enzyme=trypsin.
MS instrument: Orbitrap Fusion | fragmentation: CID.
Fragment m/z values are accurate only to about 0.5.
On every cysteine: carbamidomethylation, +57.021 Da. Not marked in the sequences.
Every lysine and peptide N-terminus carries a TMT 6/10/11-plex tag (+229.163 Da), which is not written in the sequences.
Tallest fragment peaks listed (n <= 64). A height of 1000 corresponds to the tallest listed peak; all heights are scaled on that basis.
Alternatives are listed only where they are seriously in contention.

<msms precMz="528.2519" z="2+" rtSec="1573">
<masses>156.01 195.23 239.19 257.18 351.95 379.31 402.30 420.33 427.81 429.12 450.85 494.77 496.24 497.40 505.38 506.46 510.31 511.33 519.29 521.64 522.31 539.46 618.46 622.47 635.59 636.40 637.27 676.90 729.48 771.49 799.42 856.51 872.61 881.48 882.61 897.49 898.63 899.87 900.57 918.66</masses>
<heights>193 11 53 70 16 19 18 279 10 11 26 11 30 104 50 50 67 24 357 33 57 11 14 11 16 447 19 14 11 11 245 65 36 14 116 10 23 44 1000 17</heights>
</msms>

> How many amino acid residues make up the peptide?
Residue count: 7.

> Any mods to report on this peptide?
No, none to report.

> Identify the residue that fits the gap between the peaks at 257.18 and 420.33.
A residue mass of 163.06, that of tyrosine (Y), matches the observed gap of 163.15.

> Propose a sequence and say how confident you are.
{"GFSDYTH": "almost certain, 99%"}

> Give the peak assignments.
156.01,y1
239.19,y2-H2O
257.18,y2
420.33,y3
519.29,p-H2O(2+)
636.40,b4
637.27,b4 M+1
799.42,b5
872.61,a6
882.61,b6-H2O
900.57,b6

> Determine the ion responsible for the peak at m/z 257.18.
The signal at m/z 257.18 is annotated y2: the last 2 residues (TH), charge 1+.

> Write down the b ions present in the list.
b4, b5 and b6.

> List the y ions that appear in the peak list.
y1, y2 and y3.

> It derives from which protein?
Nebulette (Nebl, Q0II04), residues 135 to 141.